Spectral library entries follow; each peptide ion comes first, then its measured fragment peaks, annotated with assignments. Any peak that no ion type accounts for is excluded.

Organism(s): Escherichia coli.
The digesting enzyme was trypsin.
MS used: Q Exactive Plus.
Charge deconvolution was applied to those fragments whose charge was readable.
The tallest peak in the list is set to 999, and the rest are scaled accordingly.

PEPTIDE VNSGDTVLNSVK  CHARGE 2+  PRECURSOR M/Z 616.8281
129.102,"262" [y(1)-H2O]|147.113,"116" [y(1)]|186.123,"69" [a(2)]|197.092,"131" [b(2)-NH3]|214.119,"472" [b(2)]|
246.182,"45" [y(2)]|301.152,"46" [b(3)]|447.253,"98" [y(4)]|560.340,"295" [y(5)]|608.318,"120" [precursor-NH3++]|
659.407,"82" [y(6)]|760.448,"295" [y(7)]|875.479,"90" [y(8)]|932.499,"264" [y(9)]|1019.536,"999" [y(10)]|
1115.568,"122" [y(11)-H2O]|1133.579,"84" [y(11)]
Conf.: 0.99

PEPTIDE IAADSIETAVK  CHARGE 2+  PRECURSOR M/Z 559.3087
115.087,"21" [int AA-CO]|129.102,"70" [y(1)-H2O]|130.087,"24" [y(1)-NH3]|143.081,"22" [int AA]|147.113,"38" [y(1)]|
157.134,"532" [a(2)]|185.129,"629" [b(2)]|187.070,"20" [int AD]|201.123,"402" [int SI]|256.164,"21" [b(3)]|
258.108,"38" [int AAD]|317.218,"30" [y(3)]|371.192,"22" [b(4)]|374.214,"483" [y(7)++]|418.264,"30" [y(4)]|
458.227,"18" [b(5)]|547.307,"97" [y(5)]|747.425,"283" [y(7)]|862.452,"311" [y(8)]|933.489,"999" [y(9)]|
1004.526,"599" [y(10)]
Conf.: 0.99

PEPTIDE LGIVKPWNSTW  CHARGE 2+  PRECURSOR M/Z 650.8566
159.092,"328" [imm. W]|171.113,"155" [b(2)]|205.097,"999" [y(1)]|228.170,"100" [int VK]|284.197,"504" [b(3)]|
306.144,"471" [y(2)]|355.270,"345" [a(4)]|383.267,"70" [b(4)]|790.342,"139" [y(6)]|908.526,"117" [b(8)]|
918.443,"257" [y(7)]|1017.499,"169" [y(8)]|1078.595,"87" [b(10)-H2O]|1096.609,"229" [b(10)]
Conf.: 0.99

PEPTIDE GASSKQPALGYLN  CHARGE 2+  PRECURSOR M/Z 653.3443
101.071,"219" [a(2)]|133.061,"535" [y(1)]|136.076,"853" [imm. Y]|157.134,"128" [int AL-CO]|185.130,"30" [int AL]|
193.096,"44" [int GY-CO]|216.135,"44" [int SK]|221.092,"96" [int GY]|229.117,"88" [y(2)-NH3]|246.145,"720" [y(2)]|
334.175,"218" [int LGY]|409.209,"45" [y(3)]|530.771,"50" [b(11)++]|559.282,"248" [b(6)]|615.348,"33" [int PALGYL]|
644.835,"38" [precursor-NH3++]|727.368,"84" [b(8)]|747.398,"125" [y(7)]|840.461,"381" [b(9)]|897.478,"999" [b(10)]|
1032.547,"125" [a(11)]|1060.546,"715" [b(11)]
Conf.: 0.99